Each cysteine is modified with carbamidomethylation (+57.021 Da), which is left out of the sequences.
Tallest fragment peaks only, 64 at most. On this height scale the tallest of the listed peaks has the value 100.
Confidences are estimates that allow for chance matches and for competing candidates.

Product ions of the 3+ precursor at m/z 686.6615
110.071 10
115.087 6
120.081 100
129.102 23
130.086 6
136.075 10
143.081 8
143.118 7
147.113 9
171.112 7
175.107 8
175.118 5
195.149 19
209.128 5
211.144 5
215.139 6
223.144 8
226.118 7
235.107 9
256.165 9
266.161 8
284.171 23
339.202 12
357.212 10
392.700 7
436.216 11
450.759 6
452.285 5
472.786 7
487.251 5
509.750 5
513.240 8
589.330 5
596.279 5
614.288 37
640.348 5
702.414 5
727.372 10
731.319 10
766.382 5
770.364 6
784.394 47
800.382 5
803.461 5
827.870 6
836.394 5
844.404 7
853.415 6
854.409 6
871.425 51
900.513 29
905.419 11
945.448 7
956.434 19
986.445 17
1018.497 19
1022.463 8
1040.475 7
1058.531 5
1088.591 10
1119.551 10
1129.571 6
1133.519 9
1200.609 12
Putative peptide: K[Hex]IFTSDADFSGITNDHK (80%)
Fragment assignments: 147.11 is y1; 284.17 is y2; 513.24 is y4; 614.29 is y5; 727.37 is y6; 784.39 is y7; 392.70 is y7++; 871.43 is y8; 436.22 is y8++; 1018.50 is y9; 509.75 is y9++; 1133.52 is y10; 827.87 is y15++; 854.41 is b6; 1040.48 is b8; 956.43 is b16++; 129.10 is y1-H2O; 130.09 is y1-NH3; 266.16 is y2-H2O; 596.28 is y5-H2O; 766.38 is y7-H2O; 853.42 is y8-H2O; 836.39 is b6-H2O; 1022.46 is b8-H2O; 143.12 is internal GI-CO; 171.11 is internal GI; 215.14 is internal IT; 235.11 is internal FS; 110.07 is immonium H; 120.08 is immonium F

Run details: Cleavage enzyme: trypsin. Spectra were acquired on Q Exactive HF-X.